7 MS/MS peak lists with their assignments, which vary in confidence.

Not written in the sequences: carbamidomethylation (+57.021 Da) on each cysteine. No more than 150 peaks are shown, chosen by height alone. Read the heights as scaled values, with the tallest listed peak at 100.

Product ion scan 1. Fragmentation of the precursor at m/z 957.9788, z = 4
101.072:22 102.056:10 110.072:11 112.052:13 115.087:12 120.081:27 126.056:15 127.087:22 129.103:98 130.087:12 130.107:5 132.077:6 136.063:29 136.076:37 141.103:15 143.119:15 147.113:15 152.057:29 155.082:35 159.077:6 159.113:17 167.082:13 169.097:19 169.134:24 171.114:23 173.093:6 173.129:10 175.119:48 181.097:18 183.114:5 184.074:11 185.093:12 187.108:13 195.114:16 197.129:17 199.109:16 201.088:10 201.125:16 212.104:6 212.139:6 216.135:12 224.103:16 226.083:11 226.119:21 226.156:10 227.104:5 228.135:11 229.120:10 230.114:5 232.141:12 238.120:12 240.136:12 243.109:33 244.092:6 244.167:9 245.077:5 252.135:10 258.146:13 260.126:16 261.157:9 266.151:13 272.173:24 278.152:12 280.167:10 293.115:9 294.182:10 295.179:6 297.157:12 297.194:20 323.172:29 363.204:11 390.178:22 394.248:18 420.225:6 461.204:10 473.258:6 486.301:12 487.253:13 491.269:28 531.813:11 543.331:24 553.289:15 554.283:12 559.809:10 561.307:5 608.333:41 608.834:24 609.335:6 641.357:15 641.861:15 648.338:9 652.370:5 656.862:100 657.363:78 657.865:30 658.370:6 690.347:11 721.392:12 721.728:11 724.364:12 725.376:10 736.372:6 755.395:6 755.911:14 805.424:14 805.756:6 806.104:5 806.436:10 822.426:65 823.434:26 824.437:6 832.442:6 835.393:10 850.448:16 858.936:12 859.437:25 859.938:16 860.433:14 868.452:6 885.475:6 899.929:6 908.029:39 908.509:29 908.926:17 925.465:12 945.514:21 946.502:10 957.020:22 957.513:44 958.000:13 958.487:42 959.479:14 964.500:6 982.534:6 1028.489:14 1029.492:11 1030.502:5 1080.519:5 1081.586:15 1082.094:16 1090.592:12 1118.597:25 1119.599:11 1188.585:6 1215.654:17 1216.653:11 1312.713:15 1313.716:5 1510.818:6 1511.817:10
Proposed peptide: GPVS[Phospho]PAPSIQQQSKT[Phospho]PPVVASTPTPPPAKPTAPSHGR at M+1
Match probability: 30%
Competing matches: GPVS[Phospho]PAPSIQQQSKTPPVVAST[Phospho]PTPPPAKPTAPSHGR at M+1 (15%); GPVS[Phospho]PAPSIQQQS[Phospho]KTPPVVASTPTPPPAKPTAPSHGR at M+1 (15%); GPVS[Phospho]PAPS[Phospho]IQQQSKTPPVVASTPTPPPAKPTAPSHGR at M+1 (15%); another sequence or form (25%)
The site of the modification is ambiguous.
What each peak is, assuming the first: immonium Q at 101.072 | immonium H at 110.072 | a2 at 127.087 | b2 at 155.082 | y1 at 175.119 | a3 at 226.156 | y2 at 232.141 | internal-VAS-H2O at 240.136 | internal-VAS at 258.146 | internal-AST at 260.126 | internal-PAP at 266.151 | internal-PPV at 294.182 | internal-PAK at 297.194 | b4-H3PO4 at 323.172 | internal-PPPA at 363.204 | internal-PPAK at 394.248 | b5-H3PO4 at 420.225 | b6-H3PO4 at 491.269 | y5 at 553.289 | y11 2+ at 559.809 | internal-PTPPPA at 561.307 | y12 2+ at 608.333 | y12 2+ 13C at 608.834 | y12 2+ 13C2 at 609.335 | y13-NH3 2+ at 648.338 | y13 2+ at 656.862 | y13 2+ 13C at 657.363 | y13 2+ 13C2 at 657.865 | y13 2+ 13C3 at 658.370 | y22 3+ at 721.392 | y22 3+ 13C at 721.728 | y15 2+ at 755.911 | y8 at 822.426 | y8 13C at 823.434 | y8 13C2 at 824.437 | y18 2+ at 885.475 | y22 2+ at 1081.586 | y22 2+ 13C at 1082.094 | y11 at 1118.597 | y11 13C at 1119.599 | y12 at 1215.654 | y12 13C at 1216.653 | y13 at 1312.713 | y13 13C at 1313.716 | y15 at 1510.818 | y15 13C at 1511.817

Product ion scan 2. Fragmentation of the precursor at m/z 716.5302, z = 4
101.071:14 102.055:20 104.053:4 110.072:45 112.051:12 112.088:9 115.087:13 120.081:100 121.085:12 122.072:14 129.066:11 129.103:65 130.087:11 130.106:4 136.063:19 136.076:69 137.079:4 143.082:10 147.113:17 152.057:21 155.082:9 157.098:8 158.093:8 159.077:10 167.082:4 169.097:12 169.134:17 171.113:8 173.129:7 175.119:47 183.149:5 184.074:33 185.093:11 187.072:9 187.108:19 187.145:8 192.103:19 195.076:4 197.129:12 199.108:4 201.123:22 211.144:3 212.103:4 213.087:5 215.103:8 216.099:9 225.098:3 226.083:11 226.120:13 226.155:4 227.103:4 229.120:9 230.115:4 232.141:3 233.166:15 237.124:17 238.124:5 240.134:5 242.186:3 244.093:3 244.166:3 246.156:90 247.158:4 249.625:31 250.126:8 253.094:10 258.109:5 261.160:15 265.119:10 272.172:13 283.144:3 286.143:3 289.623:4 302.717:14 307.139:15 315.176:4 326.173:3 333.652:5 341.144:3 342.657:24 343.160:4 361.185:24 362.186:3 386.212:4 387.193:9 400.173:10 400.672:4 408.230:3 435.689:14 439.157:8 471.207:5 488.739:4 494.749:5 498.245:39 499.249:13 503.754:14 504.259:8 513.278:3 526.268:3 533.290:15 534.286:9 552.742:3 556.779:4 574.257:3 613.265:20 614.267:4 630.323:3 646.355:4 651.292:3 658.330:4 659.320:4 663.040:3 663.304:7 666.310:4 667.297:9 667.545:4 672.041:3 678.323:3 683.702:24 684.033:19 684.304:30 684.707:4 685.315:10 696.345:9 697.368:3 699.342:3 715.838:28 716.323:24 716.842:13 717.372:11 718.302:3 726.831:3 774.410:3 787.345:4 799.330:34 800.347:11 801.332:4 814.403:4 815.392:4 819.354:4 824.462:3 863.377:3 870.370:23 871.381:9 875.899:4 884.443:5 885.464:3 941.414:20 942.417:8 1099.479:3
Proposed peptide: S[Phospho]SSFHRPRS[Phospho]PSM[Oxidation]DDSAAADADHDAR at M+1
Match probability: 30%
Competing matches: S[Phospho]S[Phospho]SFHRPRSPSM[Oxidation]DDSAAADADHDAR at M+1 (10%); SS[Phospho]SFHRPRS[Phospho]PSM[Oxidation]DDSAAADADHDAR at M+1 (10%); S[Phospho]SS[Phospho]FHRPRSPSM[Oxidation]DDSAAADADHDAR at M+1 (5%); another sequence or form (45%)
The site of the modification is ambiguous.
What each peak is, assuming the first: immonium M at 104.053 | immonium H at 110.072 | immonium R-NH3 at 112.088 | immonium F at 120.081 | immonium F 13C at 121.085 | y1-NH3 at 158.093 | y1 at 175.119 | internal-SAA-H2O at 212.103 | internal-SAA at 230.115 | b3-H3PO4 at 244.093 | y2 at 246.156 | y2 13C at 247.158 | y4 2+ at 249.625 | y4 2+ 13C at 250.126 | internal-AAD at 258.109 | y5 2+ at 307.139 | y6-H2O 2+ at 333.652 | y6 2+ at 342.657 | y6 2+ 13C at 343.160 | y3 at 361.185 | y3 13C at 362.186 | y7 2+ at 400.173 | y7 2+ 13C at 400.672 | y8 2+ at 435.689 | internal-DADH at 439.157 | y9 2+ at 471.207 | y4 at 498.245 | y4 13C at 499.249 | b9-H3PO4 2+ at 552.742 | y5 at 613.265 | y5 13C at 614.267 | y6 at 684.304 | b12-H3PO4 2+ at 718.302 | y7 at 799.330 | y8 at 870.370 | y8 13C at 871.381 | y9 at 941.414 | y9 13C at 942.417 | y11 at 1099.479

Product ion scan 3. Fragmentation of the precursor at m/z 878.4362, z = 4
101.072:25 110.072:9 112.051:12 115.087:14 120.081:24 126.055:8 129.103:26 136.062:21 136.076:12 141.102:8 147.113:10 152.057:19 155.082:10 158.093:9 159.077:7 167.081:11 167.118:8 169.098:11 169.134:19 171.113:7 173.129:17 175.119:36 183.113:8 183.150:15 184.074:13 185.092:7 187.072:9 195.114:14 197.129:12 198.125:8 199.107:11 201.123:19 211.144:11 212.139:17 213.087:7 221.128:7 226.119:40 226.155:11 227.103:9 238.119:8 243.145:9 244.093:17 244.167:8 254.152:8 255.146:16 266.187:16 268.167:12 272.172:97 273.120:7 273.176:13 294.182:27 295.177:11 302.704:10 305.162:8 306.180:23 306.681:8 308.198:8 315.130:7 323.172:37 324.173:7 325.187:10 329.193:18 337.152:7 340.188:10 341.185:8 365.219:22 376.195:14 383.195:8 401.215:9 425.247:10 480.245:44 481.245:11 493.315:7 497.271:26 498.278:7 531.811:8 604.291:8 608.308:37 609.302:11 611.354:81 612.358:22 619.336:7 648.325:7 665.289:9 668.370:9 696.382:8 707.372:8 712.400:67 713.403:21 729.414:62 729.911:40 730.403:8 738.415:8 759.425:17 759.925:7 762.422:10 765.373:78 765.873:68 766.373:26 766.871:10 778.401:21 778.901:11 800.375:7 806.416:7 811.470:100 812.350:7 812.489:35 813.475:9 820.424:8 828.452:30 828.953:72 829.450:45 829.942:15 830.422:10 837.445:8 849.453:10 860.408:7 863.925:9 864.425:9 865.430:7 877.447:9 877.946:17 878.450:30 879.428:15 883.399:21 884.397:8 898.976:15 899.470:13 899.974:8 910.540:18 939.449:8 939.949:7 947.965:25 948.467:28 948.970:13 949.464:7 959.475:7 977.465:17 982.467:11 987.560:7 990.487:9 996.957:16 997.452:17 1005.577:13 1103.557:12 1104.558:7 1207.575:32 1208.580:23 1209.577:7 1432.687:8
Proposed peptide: KNS[Phospho]ILTQNEPQRAPS[Phospho]PAPPVADQVVTPIEPR at M+1
Match probability: 40%
Competing matches: KNSILT[Phospho]QNEPQRAPS[Phospho]PAPPVADQVVTPIEPR at M+1 (30%); KNS[Phospho]ILT[Phospho]QNEPQRAPSPAPPVADQVVTPIEPR at M+1 (20%)
The site of the modification is ambiguous.
Protein match: Exocyst complex component Sec3 (NCU09869, V5IM27)
Organism: Neurospora crassa
What each peak is, assuming the first: immonium Q at 101.072 | y1-NH3 at 158.093 | y1 at 175.119 | b2-NH3 at 226.119 | b2 at 243.145 | y2-NH3 at 255.146 | internal-PVA at 268.167 | y2 at 272.172 | y2 13C at 273.176 | internal-PPV at 294.182 | y5 2+ at 306.180 | y5 2+ 13C at 306.681 | internal-ADQ at 315.130 | internal-PIE at 340.188 | internal-APPV at 365.219 | internal-PVAD at 383.195 | y3 at 401.215 | b4-H3PO4 at 425.247 | internal-PPVAD at 480.245 | internal-PPVAD 13C at 481.245 | y4-NH3 at 497.271 | y4-NH3 13C at 498.278 | internal-PPVADQ at 608.308 | y5 at 611.354 | y5 13C at 612.358 | b12-H3PO4 2+ at 696.382 | y6 at 712.400 | y6 13C at 713.403 | y14 2+ at 759.425 | y14 2+ 13C at 759.925 | y7 at 811.470 | b15-H3PO4 2+ at 863.925 | b15-H3PO4 2+ 13C at 864.425 | y8 at 910.540 | b17-H3PO4 2+ at 947.965 | b17-H3PO4 2+ 13C at 948.467 | b17-H3PO4 2+ 13C2 at 948.970 | b17-H3PO4 2+ 13C3 at 949.464 | b17 2+ at 996.957 | b17 2+ 13C at 997.452

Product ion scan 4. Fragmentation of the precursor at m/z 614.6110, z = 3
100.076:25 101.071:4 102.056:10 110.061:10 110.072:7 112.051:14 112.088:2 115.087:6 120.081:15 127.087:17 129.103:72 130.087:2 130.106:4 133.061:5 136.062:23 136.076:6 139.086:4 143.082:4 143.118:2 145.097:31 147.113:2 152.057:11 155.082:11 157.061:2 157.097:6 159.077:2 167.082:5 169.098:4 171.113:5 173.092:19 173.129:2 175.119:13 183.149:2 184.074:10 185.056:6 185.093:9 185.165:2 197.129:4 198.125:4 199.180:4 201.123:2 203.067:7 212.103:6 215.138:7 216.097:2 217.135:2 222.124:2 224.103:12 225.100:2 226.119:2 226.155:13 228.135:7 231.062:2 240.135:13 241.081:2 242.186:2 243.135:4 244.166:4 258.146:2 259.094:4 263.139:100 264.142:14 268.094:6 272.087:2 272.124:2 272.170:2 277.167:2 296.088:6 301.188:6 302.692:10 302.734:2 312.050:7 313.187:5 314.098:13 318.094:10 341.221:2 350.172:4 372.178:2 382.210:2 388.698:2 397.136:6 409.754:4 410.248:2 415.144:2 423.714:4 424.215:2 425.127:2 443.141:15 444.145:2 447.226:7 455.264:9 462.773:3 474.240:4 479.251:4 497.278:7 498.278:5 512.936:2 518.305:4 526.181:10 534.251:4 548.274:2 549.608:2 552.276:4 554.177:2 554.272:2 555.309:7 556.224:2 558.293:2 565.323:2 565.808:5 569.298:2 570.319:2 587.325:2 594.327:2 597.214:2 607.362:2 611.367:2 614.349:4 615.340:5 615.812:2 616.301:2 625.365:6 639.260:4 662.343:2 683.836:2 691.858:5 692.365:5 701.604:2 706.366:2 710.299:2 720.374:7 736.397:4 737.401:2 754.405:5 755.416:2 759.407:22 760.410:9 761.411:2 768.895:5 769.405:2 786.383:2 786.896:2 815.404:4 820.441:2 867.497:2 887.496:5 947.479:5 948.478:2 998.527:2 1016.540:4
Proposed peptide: ATS[Phospho]DEEIEKPKSPSPF
Match probability: 90%
Competing matches: AT[Phospho]SDEEIEKPKSPSPF (10%)
The site of the modification is ambiguous.
Modified residues: phosphorylation on S3
Elemental formula: C77H121N18O32P
Backbone bonds with an ion: 10 of 15
Protein match: PH domain-containing protein (NCU00935, Q7SFB2)
Organism: Neurospora crassa
Peptide ends: one end was not made by the enzyme
What each peak is, assuming the first: immonium E at 102.056 | immonium F at 120.081 | a2 at 145.097 | b2-H2O at 155.082 | b2 at 173.092 | y2 at 263.139 | y2 13C at 264.142 | internal-SPS at 272.124 | internal-PKS at 313.187 | y3 at 350.172 | internal-EEI at 372.178 | y4 at 447.226 | y5 at 534.251 | y10 2+ at 565.323 | internal-PKSPSP at 594.327 | y6 at 662.343 | y7 at 759.407 | y7 13C at 760.410 | y7 13C2 at 761.411 | y14-H3PO4 2+ at 786.383 | y8 at 887.496 | y9-H2O at 998.527 | y9 at 1016.540

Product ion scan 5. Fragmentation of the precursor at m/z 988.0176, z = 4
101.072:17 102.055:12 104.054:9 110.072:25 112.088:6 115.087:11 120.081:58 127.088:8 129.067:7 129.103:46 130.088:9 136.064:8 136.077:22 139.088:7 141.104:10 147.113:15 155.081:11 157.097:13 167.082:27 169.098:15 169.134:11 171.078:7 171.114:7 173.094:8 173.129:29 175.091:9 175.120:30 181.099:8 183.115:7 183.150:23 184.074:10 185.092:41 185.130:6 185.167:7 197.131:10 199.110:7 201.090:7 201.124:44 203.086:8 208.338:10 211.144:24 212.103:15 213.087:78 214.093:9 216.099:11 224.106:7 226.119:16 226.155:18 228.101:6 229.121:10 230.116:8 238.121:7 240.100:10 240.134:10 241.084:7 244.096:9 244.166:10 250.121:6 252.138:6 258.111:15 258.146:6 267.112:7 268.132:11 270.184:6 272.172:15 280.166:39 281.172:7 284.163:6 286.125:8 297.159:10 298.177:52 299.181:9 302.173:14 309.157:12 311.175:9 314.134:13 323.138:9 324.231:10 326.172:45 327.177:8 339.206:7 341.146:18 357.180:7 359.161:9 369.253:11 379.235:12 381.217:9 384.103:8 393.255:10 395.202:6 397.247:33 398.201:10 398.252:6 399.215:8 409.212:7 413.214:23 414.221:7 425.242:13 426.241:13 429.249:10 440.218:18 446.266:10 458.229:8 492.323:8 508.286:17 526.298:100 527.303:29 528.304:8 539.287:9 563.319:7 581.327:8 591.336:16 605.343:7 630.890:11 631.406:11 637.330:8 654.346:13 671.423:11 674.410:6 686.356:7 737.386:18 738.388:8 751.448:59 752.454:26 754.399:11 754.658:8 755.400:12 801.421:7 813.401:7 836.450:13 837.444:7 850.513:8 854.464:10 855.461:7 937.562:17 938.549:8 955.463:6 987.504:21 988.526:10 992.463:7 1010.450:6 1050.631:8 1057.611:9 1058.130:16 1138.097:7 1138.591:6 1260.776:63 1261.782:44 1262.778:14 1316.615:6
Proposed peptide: SLTPSINEEQET[Phospho]PDIVPSIVEQTVPILSVPKPPGQK at M+2
Match probability: 55%
Competing matches: SLTPS[Phospho]INEEQETPDIVPSIVEQTVPILSVPKPPGQK at M+2 (30%); another sequence or form (15%)
The site of the modification is ambiguous.
What each peak is, assuming the first: immonium Q at 101.072 | immonium E at 102.055 | y1-H2O at 129.103 | y1-NH3 at 130.088 | y1 at 147.113 | a2 at 173.129 | b2-H2O at 183.115 | b2 at 201.124 | y2-NH3 at 258.146 | internal-PSI-H2O at 280.166 | internal-PSI-H2O 13C at 281.172 | b3-H2O at 284.163 | internal-PSI at 298.177 | internal-PSI 13C at 299.181 | b3 at 302.173 | internal-PIL at 324.231 | internal-PDI at 326.172 | internal-PDI 13C at 327.177 | internal-INE at 357.180 | b4-H2O at 381.217 | internal-IVPS at 397.247 | internal-IVPS 13C at 398.252 | internal-PDIV at 425.242 | y4 at 429.249 | internal-VEQT at 458.229 | y5 at 526.298 | y5 13C at 527.303 | y5 13C2 at 528.304 | b6-H2O at 581.327 | internal-PKPPGQ at 605.343 | y12 2+ at 630.890 | internal-PSIVEQ at 654.346 | y13-H2O 2+ at 671.423 | y7 at 751.448 | y7 13C at 752.454 | y8 at 850.513 | y9 at 937.562 | y10 at 1050.631 | y20 2+ at 1057.611 | y12 at 1260.776 | y12 13C at 1261.782 | y12 13C2 at 1262.778

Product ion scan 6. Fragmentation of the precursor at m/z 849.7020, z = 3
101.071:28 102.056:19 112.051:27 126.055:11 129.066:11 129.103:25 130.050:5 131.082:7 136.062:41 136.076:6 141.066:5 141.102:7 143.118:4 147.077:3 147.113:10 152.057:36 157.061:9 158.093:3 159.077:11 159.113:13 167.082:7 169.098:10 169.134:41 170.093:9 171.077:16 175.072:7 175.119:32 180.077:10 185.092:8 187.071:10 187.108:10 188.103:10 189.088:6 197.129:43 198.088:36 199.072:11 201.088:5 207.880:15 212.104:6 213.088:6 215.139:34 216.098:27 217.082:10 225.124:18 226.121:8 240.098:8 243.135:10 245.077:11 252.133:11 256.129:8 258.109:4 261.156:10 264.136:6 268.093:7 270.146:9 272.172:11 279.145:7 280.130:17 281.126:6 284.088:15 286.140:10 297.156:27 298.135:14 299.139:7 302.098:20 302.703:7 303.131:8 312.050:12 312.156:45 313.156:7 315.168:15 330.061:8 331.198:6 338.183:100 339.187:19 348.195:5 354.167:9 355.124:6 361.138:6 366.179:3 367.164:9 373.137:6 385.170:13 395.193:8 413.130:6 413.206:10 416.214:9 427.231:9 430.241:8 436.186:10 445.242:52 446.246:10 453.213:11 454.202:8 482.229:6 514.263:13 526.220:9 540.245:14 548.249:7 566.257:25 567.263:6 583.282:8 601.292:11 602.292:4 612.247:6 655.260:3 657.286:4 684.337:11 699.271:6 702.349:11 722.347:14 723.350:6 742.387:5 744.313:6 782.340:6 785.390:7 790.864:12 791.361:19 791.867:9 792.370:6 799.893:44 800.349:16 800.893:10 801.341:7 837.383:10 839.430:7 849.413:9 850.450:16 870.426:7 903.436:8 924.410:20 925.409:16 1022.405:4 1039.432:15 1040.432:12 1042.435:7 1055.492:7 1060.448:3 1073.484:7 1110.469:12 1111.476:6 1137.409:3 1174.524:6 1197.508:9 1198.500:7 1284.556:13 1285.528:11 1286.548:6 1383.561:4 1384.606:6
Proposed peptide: ELEGDEAGTGTPVDTSSVTSS[Phospho]PSNK at M+2
Match probability: 70%
Competing matches: another sequence or form (30%)
What each peak is: a1 at 102.056 | y1-H2O at 129.103 | y2 2+ at 131.082 | y1 at 147.113 | a2 at 215.139 | b2-H2O at 225.124 | b2 at 243.135 | y2 at 261.156 | b3-H2O at 354.167 | y4-H2O at 427.231 | y4 at 445.242 | y4 13C at 446.246 | y5-H3PO4 at 514.263 | b5-H2O at 526.220 | y6-H3PO4 at 601.292 | y6-H3PO4 13C at 602.292 | y5 at 612.247 | b6-H2O at 655.260 | y6 at 699.271 | y7-H3PO4 at 702.349 | b7 at 744.313 | b11-H2O at 1042.435 | b11 at 1060.448

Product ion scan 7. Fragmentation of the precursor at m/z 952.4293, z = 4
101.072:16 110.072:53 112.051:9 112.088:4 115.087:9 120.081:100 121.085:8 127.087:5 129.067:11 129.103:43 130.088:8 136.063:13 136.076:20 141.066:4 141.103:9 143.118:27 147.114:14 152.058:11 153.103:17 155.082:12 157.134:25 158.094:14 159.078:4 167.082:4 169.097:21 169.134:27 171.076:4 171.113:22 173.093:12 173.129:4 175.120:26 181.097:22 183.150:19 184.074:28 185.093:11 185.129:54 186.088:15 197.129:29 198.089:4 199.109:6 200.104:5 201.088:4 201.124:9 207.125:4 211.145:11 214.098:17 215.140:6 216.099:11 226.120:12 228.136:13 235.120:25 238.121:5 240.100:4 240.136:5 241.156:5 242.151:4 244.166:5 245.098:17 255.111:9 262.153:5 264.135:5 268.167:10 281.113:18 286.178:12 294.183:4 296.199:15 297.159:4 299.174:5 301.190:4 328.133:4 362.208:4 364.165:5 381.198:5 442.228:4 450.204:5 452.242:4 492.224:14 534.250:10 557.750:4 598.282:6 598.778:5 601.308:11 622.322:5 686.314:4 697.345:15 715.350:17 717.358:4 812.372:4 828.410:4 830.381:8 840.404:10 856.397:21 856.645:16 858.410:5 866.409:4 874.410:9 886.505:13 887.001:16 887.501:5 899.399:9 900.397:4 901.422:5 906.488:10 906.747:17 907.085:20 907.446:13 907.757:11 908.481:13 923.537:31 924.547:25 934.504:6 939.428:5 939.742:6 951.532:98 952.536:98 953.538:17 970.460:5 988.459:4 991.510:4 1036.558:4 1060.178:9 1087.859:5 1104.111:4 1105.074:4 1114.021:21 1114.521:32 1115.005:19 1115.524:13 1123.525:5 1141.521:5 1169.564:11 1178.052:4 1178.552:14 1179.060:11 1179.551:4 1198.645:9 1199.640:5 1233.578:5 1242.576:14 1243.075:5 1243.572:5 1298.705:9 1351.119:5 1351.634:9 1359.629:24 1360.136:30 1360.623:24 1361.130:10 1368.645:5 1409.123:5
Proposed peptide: LATPM[Oxidation]GSTTIPHEQPAGRPGAQGYSASGAS[Phospho]DSSAAHSR at M+2
Match probability: 80%
Competing matches: another sequence or form (20%)
What each peak is: immonium Q at 101.072 | immonium H at 110.072 | immonium R-NH3 at 112.088 | immonium Y at 136.076 | a2 at 157.134 | y1-NH3 at 158.094 | y1 at 175.120 | y5 3+ at 181.097 | b2 at 185.129 | internal-ASG-H2O at 198.089 | internal-ASG at 216.099 | internal-PAG at 226.120 | y2 at 262.153 | b3-H2O at 268.167 | b3 at 286.178 | internal-QPA at 297.159 | internal-PHE at 364.165 | y3-H2O at 381.198 | y9-H3PO4 2+ at 450.204 | y4-H2O at 452.242 | internal-PHEQ at 492.224 | y12-H3PO4 2+ at 557.750 | y7-H2O at 697.345 | y7 at 715.350 | y8-H2O at 812.372 | y8 at 830.381 | b9-H2O at 858.410 | y9-H3PO4 at 899.399 | y9-H3PO4 13C at 900.397 | y28 3+ at 939.428 | y24-H3PO4 2+ at 1114.021 | y24-H3PO4 2+ 13C at 1114.521 | y34 3+ at 1141.521 | y25-H3PO4 2+ at 1178.052 | y25-H3PO4 2+ 13C at 1178.552 | y25-H3PO4 2+ 13C2 at 1179.060 | y26-H3PO4 2+ at 1242.576 | y26-H3PO4 2+ 13C at 1243.075 | y26-H3PO4 2+ 13C2 at 1243.572 | y28-H3PO4 2+ at 1359.629 | y28-H3PO4 2+ 13C at 1360.136

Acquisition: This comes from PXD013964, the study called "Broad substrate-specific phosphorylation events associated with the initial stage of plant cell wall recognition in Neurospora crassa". The sample originates from Neurospora crassa. Digestion was done with trypsin. The measurements were made on Q Exactive.